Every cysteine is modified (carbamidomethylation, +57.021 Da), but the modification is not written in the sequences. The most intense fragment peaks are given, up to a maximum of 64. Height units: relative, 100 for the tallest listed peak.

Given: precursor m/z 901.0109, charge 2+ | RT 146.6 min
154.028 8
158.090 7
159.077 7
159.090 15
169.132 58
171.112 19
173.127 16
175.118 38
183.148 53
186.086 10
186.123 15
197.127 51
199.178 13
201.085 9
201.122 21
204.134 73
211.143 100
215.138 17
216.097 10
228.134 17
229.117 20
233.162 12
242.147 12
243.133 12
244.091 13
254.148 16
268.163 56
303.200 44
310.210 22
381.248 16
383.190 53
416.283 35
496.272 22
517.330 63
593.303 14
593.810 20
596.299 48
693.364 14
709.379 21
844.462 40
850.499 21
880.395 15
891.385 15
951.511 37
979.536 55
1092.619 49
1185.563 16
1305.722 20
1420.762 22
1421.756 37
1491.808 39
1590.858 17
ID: none found
Observed mass: 1800.007 Da

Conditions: The enzyme used for digestion was trypsin. Note that the instrument was Q Exactive.